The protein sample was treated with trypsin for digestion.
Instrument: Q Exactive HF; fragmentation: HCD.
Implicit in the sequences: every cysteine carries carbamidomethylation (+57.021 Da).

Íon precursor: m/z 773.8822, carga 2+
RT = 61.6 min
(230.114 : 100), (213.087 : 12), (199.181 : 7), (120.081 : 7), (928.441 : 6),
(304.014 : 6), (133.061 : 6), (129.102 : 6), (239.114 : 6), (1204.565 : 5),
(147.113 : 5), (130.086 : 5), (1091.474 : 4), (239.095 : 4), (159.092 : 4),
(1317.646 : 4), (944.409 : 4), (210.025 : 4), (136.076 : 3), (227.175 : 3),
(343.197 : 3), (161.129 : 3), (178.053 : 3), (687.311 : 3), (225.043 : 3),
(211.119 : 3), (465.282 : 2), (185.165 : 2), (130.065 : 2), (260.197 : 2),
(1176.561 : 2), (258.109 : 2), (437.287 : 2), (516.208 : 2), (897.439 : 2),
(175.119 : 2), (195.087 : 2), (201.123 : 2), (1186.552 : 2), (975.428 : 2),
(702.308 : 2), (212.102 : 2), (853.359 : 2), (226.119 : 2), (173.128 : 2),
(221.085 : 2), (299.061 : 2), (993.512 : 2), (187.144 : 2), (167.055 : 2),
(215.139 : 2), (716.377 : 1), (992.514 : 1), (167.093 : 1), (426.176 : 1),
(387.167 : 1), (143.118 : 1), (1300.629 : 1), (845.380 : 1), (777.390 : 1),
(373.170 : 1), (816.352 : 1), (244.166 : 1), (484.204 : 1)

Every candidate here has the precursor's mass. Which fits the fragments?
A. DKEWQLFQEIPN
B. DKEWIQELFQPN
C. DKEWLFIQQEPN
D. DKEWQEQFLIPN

Best fit: D
b and y ions matched in the spectrum: 8 for A, 5 for B, 5 for C and 10 for D.

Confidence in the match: 0.99
Fragment assignments: y1 (133.06), y2 (230.11), y3 (343.20), b3 (373.17), b5 (687.31), b6 (816.35), b7 (944.41), b8 (1091.47), b9 (1204.57), b10 (1317.65), y2-18 (212.10), y2-17 (213.09), b2-18 (226.12), b9-18 (1186.55), b10-17 (1300.63), a9 (1176.56), internal LI-28 (199.18), internal LI (227.18), internal QE (258.11), immonium F (120.08), immonium W (159.09)